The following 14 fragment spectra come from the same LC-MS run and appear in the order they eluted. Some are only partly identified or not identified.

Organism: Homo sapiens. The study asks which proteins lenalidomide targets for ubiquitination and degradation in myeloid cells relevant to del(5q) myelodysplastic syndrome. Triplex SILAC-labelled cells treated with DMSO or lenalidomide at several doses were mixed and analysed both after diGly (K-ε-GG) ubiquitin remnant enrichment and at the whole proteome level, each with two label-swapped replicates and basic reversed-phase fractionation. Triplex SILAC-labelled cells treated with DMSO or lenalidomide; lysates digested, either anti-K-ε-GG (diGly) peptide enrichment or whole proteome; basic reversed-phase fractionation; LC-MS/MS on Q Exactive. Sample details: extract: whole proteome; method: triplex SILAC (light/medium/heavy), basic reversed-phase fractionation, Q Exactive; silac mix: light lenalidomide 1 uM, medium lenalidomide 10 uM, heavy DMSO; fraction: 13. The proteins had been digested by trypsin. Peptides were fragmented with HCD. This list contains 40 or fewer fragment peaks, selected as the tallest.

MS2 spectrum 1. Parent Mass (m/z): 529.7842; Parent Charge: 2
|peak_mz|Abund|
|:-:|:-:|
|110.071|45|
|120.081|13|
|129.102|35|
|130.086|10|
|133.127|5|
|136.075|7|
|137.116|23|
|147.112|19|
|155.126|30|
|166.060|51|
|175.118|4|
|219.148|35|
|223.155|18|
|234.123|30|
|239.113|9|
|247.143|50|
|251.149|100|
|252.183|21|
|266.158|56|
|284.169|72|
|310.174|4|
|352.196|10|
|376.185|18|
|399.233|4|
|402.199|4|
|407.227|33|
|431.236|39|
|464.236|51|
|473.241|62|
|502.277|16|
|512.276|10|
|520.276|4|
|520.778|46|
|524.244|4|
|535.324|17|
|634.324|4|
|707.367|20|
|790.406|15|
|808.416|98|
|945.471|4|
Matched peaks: imm(H) (110.071) | y1-H2O (129.102) | y1-NH3 (130.086) | imm(Y) (136.075) | y1 (147.112) | a2 (223.155) | int. HT (239.113) | b2 (251.149) | y2 (310.174) | b3 (352.196) | int. TGDK (402.199) | y3 (407.227) | y8-H2O^2+ (464.236) | y8^2+ (473.241) | p-H2O^2+ (520.778) | b5 (524.244) | y4 (535.324) | b6-H2O (634.324) | y6 (707.367) | y7-H2O (790.406) | y7 (808.416) | y8 (945.471)
Interpretation: IHTGDKPYK
ID confidence: high
Also possible: LHTGDKPYK [very low]
These differ only by I and L, which have the same mass.
Molecular formula: C48H75N13O14
Observed mass: 1057.554 Da
Order not fixed by the main ion series: G4-D5

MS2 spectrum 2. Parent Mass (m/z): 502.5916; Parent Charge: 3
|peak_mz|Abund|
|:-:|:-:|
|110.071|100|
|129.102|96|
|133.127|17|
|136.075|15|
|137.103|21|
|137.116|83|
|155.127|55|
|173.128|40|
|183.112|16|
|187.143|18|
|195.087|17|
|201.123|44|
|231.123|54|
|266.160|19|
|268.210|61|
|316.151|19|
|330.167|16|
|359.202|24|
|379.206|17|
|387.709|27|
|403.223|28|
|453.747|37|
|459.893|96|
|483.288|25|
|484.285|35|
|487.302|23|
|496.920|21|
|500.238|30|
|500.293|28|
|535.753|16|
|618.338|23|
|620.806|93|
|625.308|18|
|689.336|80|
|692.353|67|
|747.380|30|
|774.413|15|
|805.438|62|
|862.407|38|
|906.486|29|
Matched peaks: imm(H) (110.071) | b2 (266.160) | y3 (359.202) | int. HGLA (379.206) | y12^3+ (459.893) | y4 (487.302) | p-NH3^3+ (496.920) | y8^2+ (500.238) | y9^2+ (535.753) | y5 (618.338) | y11^2+ (620.806) | y12^2+ (689.336) | y6 (747.380) | y7 (862.407)
Interpretation: KHGLAHDEMKSPR
ID confidence: very high
Molecular formula: C63H104N22O19S
Protein: Thyroid hormone receptor-associated protein 3 (THRAP3, Q9Y2W1)
Observed mass: 1504.753 Da
Order not fixed by the main ion series: G3-L4, S11-R13

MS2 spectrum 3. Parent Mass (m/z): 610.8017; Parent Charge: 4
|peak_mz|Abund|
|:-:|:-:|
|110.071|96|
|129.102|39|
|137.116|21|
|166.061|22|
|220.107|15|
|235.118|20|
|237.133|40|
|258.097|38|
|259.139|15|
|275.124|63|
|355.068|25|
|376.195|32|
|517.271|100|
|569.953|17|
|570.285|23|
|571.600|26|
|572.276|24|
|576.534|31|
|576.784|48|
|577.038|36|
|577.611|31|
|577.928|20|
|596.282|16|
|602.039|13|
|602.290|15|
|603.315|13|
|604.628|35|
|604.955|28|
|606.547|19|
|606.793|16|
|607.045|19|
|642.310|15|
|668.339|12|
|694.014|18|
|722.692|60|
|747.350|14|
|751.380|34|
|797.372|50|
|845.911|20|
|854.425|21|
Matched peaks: imm(H) (110.071) | int. PH (235.118) | y5^2+ (259.139) | b2 (275.124) | y7^2+ (376.195) | y5 (517.271) | y15^3+ (569.953) | y15^3+ isotope (570.285) | int. PFQAQ (572.276) | y21^4+ (576.534) | y21^4+ isotope (576.784) | y21^4+ 2nd isotope (577.038) | p-NH3^4+ (606.547) | p-NH3^4+ isotope (606.793) | p-NH3^4+ 2nd isotope (607.045) | y12^2+ (668.339) | y20^3+ (722.692) | y7 (751.380) | y15-NH3^2+ (845.911) | y15^2+ (854.425)
Interpretation: HHSGGEKPFQAQKQEPHPGTSR
ID confidence: high
Molecular formula: C104H158N36O33
Protein: Ribonucleases P/MRP protein subunit POP1 (POP1, Q99575)
Observed mass: 2439.178 Da
Order not fixed by the main ion series: S3-K7, P8-Q10, A11-E15, P16-H17, P18-R22

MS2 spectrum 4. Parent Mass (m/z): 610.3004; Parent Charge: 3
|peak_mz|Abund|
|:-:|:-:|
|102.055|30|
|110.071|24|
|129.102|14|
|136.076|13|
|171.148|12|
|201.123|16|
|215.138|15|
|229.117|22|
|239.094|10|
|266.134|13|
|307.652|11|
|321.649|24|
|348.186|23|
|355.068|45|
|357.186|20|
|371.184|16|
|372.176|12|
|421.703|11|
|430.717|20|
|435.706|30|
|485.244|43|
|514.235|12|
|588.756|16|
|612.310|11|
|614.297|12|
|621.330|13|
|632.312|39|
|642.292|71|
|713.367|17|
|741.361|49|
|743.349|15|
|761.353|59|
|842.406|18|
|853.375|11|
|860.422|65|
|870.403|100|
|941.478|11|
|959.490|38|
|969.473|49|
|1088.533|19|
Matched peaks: imm(E) (102.055) | imm(H) (110.071) | y1-H2O (129.102) | int. VE-CO (201.123) | int. VE (229.117) | y5-H2O^2+ (307.652) | b5^2+ (321.649) | y3 (348.186) | b6^2+ (371.184) | y6-H2O^2+ (372.176) | y7^2+ (430.717) | b7^2+ (435.706) | y4 (485.244) | b4 (514.235) | y5-H2O (614.297) | y5 (632.312) | b5 (642.292) | a6 (713.367) | b6 (741.361) | y6-H2O (743.349) | y6 (761.353) | y7-H2O (842.406) | b7-NH3 (853.375) | y7 (860.422) | b7 (870.403) | y8-H2O (941.478) | y8 (959.490) | b8 (969.473) | y9 (1088.533)
Interpretation: NNREQVEVVEFHSNK
ID confidence: very high
Molecular formula: C77H121N25O27
Protein: 40S small subunit processome assembly factor 1 (FSAF1, Q8NDD1)
Observed mass: 1827.879 Da
Order not fixed by the main ion series: N1-E4, S13-K15

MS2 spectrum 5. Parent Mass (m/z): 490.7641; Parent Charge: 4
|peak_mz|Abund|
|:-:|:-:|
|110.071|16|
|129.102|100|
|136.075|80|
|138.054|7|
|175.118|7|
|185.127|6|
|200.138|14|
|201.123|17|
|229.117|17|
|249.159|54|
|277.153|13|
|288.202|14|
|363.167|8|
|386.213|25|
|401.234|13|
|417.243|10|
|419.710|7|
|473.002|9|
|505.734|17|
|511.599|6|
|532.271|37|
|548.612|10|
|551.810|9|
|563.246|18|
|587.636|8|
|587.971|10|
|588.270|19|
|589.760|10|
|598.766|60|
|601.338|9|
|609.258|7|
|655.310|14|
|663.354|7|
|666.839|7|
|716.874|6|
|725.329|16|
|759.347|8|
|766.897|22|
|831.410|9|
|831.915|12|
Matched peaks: y1 (175.118) | b2 (200.138) | y2 (288.202) | y10^3+ (401.234) | y3 (417.243) | y16^4+ (473.002) | y13^3+ (511.599) | y4 (532.271) | y9^2+ (551.810) | y15^3+ (587.636) | y15^3+ isotope (587.971) | y10^2+ (601.338) | b7 (759.347) | y13^2+ (766.897) | y14^2+ (831.410) | y14^2+ isotope (831.915)
Interpretation: AKVETDDVKKNSLDELR
ID confidence: very high
Molecular formula: C82H142N24O31
Protein: CD2-associated protein (CD2AP, Q9Y5K6)
Observed mass: 1959.027 Da
Order not fixed by the main ion series: T5-D7, K9-L13

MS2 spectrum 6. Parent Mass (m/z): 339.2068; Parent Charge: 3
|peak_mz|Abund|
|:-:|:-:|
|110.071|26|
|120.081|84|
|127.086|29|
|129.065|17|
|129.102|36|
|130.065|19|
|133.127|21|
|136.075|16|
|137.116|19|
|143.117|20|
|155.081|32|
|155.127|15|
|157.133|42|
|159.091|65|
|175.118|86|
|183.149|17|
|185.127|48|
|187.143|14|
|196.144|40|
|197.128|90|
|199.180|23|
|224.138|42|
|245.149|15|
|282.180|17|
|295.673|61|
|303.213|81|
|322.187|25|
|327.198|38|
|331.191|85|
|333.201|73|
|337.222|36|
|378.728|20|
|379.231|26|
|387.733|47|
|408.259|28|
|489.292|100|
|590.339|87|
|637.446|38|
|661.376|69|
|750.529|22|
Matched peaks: int. LA-CO (157.133) | imm(W) (159.091) | y1 (175.118) | int. LA (185.127) | b2-H2O (224.138) | y3^2+ (245.149) | y4^2+ (295.673) | y2 (303.213) | y5-H2O^2+ (322.187) | y5^2+ (331.191) | p-H2O^3+ (333.201) | b3-H2O (337.222) | y6-H2O^2+ (378.728) | y6^2+ (387.733) | b4-H2O (408.259) | y3 (489.292) | y4 (590.339) | y5 (661.376)
Interpretation: QLLATWKR
ID confidence: very high
Molecular formula: C47H78N14O11
Protein: PAX-interacting protein 1 (PAXIP1, Q6ZW49)
Observed mass: 1014.599 Da
Order not fixed by the main ion series: Q1-L2

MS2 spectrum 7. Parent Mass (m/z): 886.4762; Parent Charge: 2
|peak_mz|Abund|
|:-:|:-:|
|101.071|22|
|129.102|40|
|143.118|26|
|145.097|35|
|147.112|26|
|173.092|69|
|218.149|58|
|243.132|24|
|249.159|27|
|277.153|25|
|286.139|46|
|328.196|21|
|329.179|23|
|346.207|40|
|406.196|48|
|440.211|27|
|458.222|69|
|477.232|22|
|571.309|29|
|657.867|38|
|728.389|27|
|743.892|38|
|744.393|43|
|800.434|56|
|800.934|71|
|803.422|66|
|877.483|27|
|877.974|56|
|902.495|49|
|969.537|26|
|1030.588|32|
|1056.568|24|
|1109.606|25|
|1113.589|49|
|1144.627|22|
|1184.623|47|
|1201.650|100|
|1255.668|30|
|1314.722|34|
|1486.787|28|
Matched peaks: imm(Q) (101.071) | y1-H2O (129.102) | a2 (145.097) | y1 (147.112) | b2 (173.092) | y2 (218.149) | int. LGD (286.139) | y3-H2O (328.196) | y3-NH3 (329.179) | y3 (346.207) | b5-H2O (440.211) | b5 (458.222) | b6 (571.309) | y12^2+ (657.867) | y14^2+ (743.892) | y14^2+ isotope (744.393) | y15^2+ (800.434) | y15^2+ isotope (800.934) | y7 (803.422) | p-H2O^2+ (877.483) | p-NH3^2+ (877.974) | y8 (902.495) | b10 (969.537) | y9 (1030.588) | b11 (1056.568) | y10 (1144.627) | y11-NH3 (1184.623) | y11 (1201.650) | y12 (1314.722) | y14 (1486.787)
Interpretation: TALGDIGNKVSEQLQAK
ID confidence: very high
Molecular formula: C75H130N22O27
Protein: G2/mitotic-specific cyclin-B1 (CCNB1, P14635)
Observed mass: 1770.938 Da
Order not fixed by the main ion series: T1-A2, G4-D5, E12-L14

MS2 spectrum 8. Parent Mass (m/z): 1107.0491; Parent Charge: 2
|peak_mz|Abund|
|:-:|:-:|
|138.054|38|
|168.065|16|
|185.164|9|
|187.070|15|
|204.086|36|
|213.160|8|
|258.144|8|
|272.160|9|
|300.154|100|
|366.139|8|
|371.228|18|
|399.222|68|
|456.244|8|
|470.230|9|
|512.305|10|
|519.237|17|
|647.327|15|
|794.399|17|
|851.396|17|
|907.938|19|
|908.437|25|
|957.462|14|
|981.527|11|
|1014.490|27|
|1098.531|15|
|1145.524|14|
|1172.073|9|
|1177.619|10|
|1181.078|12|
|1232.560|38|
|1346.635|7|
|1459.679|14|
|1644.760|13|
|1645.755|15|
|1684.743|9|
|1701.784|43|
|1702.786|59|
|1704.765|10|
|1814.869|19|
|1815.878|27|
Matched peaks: int. IV-CO (185.164) | b2 (187.070) | int. IV (213.160) | y2-H2O (258.144) | a3 (272.160) | b3 (300.154) | a4 (371.228) | b4 (399.222) | b5 (512.305) | y4 (519.237) | y5 (647.327) | y6 (794.399) | y15^2+ (851.396) | y16^2+ (907.938) | y16^2+ isotope (908.437) | y7 (957.462) | b10 (981.527) | y8 (1014.490) | p-NH3^2+ (1098.531) | y9 (1145.524) | y10 (1232.560) | y12 (1459.679) | y14 (1644.760) | y14 isotope (1645.755) | y15-NH3 (1684.743) | y15 (1701.784) | y15 isotope (1702.786) | y16 (1814.869) | y16 isotope (1815.878)
Interpretation: GEIVIGGQNISMGYFKNEEK
ID confidence: very high
Molecular formula: C97H153N25O32S
Protein: Long-chain-fatty-acid--CoA ligase 4 (ACSL4, O60488)
Observed mass: 2212.084 Da
Order not fixed by the main ion series: G1-E2, G7-Q8, N9-I10, N17-K20

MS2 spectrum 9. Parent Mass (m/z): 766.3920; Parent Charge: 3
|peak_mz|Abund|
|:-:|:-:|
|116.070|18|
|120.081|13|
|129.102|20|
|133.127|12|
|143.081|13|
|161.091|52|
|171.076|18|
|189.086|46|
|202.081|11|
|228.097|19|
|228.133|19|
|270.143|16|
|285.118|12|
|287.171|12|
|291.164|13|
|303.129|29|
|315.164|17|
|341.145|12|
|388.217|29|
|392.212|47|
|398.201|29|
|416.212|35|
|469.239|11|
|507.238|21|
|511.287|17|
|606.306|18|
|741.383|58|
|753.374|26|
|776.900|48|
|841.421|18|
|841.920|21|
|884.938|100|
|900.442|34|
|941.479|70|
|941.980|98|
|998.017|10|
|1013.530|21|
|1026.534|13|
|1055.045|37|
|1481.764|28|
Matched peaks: imm(F) (120.081) | y1-H2O (129.102) | a2 (161.091) | b2-H2O (171.076) | b2 (189.086) | int. SGG (202.081) | b3-H2O (228.097) | int. GGL (228.133) | b4-H2O (285.118) | y3 (291.164) | b4 (303.129) | int. SGGL (315.164) | int. PNE (341.145) | a5 (388.217) | y4 (392.212) | b5-H2O (398.201) | b5 (416.212) | int. PNEK (469.239) | y5 (507.238) | b6-H2O (511.287) | y6 (606.306) | y13^2+ (741.383) | y7 (753.374) | y14^2+ (776.900) | y15^2+ (841.421) | y15^2+ isotope (841.920) | y16^2+ (884.938) | y8 (900.442) | y17^2+ (941.479) | y17^2+ isotope (941.980) | y18^2+ (998.017) | y9 (1013.530) | y19^2+ (1026.534) | y20^2+ (1055.045) | y13 (1481.764)
Interpretation: TSGGLLSEAPNEKLFFVDTGSK
ID confidence: very high
Molecular formula: C102H161N25O35
Protein: Ribosome biogenesis protein NOP53 (NOP53, Q9NZM5)
Observed mass: 2296.154 Da
Order not fixed by the main ion series: T1-S2, P10-K13, G20-K22

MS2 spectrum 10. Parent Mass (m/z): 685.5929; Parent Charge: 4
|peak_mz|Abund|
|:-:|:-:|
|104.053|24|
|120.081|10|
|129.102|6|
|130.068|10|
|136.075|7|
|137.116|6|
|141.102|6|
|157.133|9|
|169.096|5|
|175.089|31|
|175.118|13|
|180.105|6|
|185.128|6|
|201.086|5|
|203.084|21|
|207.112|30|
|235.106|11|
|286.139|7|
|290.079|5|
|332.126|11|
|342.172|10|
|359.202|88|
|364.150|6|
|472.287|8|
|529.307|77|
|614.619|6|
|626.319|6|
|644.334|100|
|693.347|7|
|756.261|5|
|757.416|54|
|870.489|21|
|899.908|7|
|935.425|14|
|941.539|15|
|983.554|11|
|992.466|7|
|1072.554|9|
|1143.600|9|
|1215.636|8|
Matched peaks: imm(M) (104.053) | imm(Y) (136.075) | int. AI-CO (157.133) | a2 (175.089) | y1 (175.118) | y3^2+ (180.105) | int. AI (185.128) | int. AE (201.086) | b2 (203.084) | int. LDG (286.139) | int. EC(cam) (290.079) | b3 (332.126) | y3-NH3 (342.172) | y3 (359.202) | y4 (472.287) | y5 (529.307) | y6-H2O (626.319) | y6 (644.334) | b6 (756.261) | y7 (757.416) | b15^2+ (899.908) | b16^2+ (935.425) | y9 (941.539)
Interpretation: MAEC(cam)YTMLKQDKDAIAILDGIPSR
ID confidence: high
Molecular formula: C117H195N31O38S3
Protein: Anaphase-promoting complex subunit 7 (ANAPC7, Q9UJX3)
Observed mass: 2738.342 Da
Order not fixed by the main ion series: M1-A2, C4-T6, M7-I15, P22-S23

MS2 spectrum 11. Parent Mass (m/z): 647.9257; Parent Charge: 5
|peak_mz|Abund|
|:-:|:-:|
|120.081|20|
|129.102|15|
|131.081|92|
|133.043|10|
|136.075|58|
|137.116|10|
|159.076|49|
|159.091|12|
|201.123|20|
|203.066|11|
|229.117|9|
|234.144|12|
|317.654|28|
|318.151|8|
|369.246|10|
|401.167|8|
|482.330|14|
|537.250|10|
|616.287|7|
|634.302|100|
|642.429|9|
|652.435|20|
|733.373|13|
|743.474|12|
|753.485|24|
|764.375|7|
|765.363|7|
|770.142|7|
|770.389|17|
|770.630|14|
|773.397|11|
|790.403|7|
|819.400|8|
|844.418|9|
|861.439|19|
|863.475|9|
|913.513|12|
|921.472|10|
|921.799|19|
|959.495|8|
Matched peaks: imm(F) (120.081) | y1-H2O (129.102) | a2 (131.081) | b2 (159.076) | int. LS (201.123) | int. SD (203.066) | int. DL (229.117) | y2 (234.144) | y6^2+ (317.654) | int. PSSE (401.167) | y5 (537.250) | y6-H2O (616.287) | y6 (634.302) | y7 (733.373) | y20^3+ (773.397) | y24^3+ (921.472) | y24^3+ isotope (921.799)
Interpretation: SASDLSEDLFKVHDFDVKIDLQVPSSESK
ID confidence: high
Molecular formula: C142H223N35O51
Protein: RNA polymerase-associated protein RTF1 homolog (RTF1, Q92541)
Observed mass: 3234.592 Da
Order not fixed by the main ion series: S1-A2, S3-L5, S6-L9, F10-Q22, S25-E27, S28-K29

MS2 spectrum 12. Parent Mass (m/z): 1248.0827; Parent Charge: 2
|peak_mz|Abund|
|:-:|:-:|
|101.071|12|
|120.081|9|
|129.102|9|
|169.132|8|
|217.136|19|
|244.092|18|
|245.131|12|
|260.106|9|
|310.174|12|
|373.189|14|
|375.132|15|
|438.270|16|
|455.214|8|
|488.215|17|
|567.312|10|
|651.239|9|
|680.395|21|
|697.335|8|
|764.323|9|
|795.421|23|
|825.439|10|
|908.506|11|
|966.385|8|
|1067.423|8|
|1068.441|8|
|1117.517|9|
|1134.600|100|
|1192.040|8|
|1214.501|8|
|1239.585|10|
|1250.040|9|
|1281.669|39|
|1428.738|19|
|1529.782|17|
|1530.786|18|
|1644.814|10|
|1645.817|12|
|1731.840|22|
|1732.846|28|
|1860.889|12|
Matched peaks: imm(Q) (101.071) | imm(F) (120.081) | y1-H2O (129.102) | a2 (217.136) | int. QD (244.092) | b2 (245.131) | int. MQ (260.106) | y2 (310.174) | b3 (373.189) | int. MQD (375.132) | y3 (438.270) | int. PEID (455.214) | b4 (488.215) | y4 (567.312) | y5 (680.395) | int. PEIDLE (697.335) | b6 (764.323) | y6 (795.421) | y7 (908.506) | b8 (966.385) | b9 (1067.423) | y18-NH3^2+ (1117.517) | y9 (1134.600) | b10 (1214.501) | y10 (1281.669) | y11 (1428.738) | y12 (1529.782) | y12 isotope (1530.786) | y13 (1644.814) | y13 isotope (1645.817) | y14 (1731.840) | y14 isotope (1732.846) | y15 (1860.889)
Interpretation: IMQDFESDTFFPEIDLEKYK
ID confidence: very high
Molecular formula: C115H167N23O37S
Protein: Dihydrofolate reductase (DHFR, P00374)
Observed mass: 2494.151 Da
Order not fixed by the main ion series: I1-M2, P12-E13, Y19-K20

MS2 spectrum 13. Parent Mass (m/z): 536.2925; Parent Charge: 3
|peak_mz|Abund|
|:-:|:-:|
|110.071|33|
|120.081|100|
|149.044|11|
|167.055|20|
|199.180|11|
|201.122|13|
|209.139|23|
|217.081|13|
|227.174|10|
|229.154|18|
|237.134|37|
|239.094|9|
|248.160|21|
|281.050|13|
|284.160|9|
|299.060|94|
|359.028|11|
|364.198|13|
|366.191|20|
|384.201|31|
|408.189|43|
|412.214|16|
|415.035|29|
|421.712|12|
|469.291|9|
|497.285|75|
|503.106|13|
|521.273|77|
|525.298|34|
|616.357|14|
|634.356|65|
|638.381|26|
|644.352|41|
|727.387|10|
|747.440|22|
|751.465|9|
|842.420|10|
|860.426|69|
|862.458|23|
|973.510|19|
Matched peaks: imm(H) (110.071) | imm(F) (120.081) | int. LL-CO (199.180) | a2 (209.139) | int. TD (217.081) | int. LL (227.174) | b2 (237.134) | y2 (248.160) | b6-H2O^2+ (364.198) | b3-H2O (366.191) | b3 (384.201) | y3 (408.189) | b7-H2O^2+ (421.712) | a4 (469.291) | b4 (497.285) | y4 (521.273) | a5 (616.357) | y5 (634.356) | b5 (644.352) | b6-H2O (727.387) | y6 (747.440) | b7-H2O (842.420) | b7 (860.426) | b8 (973.510)
Interpretation: HVFLFTDLLLC(cam)TK
ID confidence: very high
Molecular formula: C76H119N17O19S
Protein: Breakpoint cluster region protein (BCR, P11274)
Observed mass: 1605.856 Da
Order not fixed by the main ion series: H1-V2, T6-D7, T12-K13

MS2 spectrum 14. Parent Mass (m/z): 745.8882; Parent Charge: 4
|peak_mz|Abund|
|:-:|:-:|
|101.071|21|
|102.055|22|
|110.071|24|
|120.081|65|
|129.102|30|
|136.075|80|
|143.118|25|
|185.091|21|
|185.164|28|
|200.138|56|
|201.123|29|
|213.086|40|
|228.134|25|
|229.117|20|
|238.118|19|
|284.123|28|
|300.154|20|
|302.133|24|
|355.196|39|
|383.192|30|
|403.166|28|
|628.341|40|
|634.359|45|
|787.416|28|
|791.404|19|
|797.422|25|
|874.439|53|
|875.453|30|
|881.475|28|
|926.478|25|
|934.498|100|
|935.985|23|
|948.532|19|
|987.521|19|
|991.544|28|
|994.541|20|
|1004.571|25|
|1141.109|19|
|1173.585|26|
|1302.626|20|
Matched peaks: imm(Q) (101.071) | a1 (102.055) | imm(H) (110.071) | y1-H2O (129.102) | b2-H2O (213.086) | b3-H2O (284.123) | int. GEL (300.154) | b3 (302.133) | b4-H2O (383.192) | y7 (787.416) | y8 (874.439) | y17^2+ (934.498) | y9 (987.521) | y11 (1173.585) | y12 (1302.626)
Interpretation: ETAVN(deam)GQGELIPLKNIEGELSSAIHMTK
ID confidence: moderate
Also possible: ETAVNGQGELIPLKNIEGELSSAIHMTK as its M+1 isotope [very low]; ETAVNGQ(deam)GELIPLKNIEGELSSAIHMTK [very low]
Protein: Bridge-like lipid transfer protein family member 3A (BLTP3A, Q6BDS2)
Observed mass: 2979.524 Da